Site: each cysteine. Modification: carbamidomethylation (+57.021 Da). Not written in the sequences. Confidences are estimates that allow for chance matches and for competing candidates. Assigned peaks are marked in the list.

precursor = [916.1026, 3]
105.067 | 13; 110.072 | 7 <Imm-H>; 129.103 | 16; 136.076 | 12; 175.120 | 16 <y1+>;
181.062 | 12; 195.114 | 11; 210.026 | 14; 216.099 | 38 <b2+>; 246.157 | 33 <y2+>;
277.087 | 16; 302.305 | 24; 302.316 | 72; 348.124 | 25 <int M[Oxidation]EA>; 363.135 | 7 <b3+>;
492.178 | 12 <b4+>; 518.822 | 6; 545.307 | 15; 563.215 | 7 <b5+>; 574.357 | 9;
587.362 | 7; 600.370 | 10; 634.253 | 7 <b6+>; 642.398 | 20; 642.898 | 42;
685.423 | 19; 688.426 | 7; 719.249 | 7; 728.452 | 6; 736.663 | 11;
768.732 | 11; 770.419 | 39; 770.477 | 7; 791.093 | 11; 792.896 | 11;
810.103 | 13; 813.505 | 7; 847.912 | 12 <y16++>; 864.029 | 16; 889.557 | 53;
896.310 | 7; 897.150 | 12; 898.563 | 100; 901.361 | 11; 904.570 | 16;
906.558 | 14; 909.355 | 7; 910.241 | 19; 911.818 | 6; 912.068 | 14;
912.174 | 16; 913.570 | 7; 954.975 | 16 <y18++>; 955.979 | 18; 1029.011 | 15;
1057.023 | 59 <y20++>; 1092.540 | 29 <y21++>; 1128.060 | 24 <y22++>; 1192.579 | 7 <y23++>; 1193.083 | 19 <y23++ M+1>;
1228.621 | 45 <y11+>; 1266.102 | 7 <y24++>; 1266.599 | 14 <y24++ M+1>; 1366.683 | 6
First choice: SQM[Oxidation]EAAGFTISGANHPICPVMLGDAR
ID confidence: probable
Mods: oxidation on M3
Monoisotopic mass: 2745.2673 Da
Error: +6.8 ppm
Bonds covered: 10 of 25
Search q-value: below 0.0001
From protein: 2-amino-3-ketobutyrate coenzyme A ligase, mitochondrial (GCAT, Q0P5L8)
Residues whose order the peaks leave open: S1-Q2, G7-F8, T9-I10, S11-H15, P16-D24

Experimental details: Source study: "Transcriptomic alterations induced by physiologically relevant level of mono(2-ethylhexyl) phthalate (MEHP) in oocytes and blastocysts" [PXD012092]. This sample is of Bos taurus origin. Recorded for this sample: material: in vitro matured oocytes (pool of 200). The proteins were cleaved with trypsin. Analysis was carried out on Q Exactive.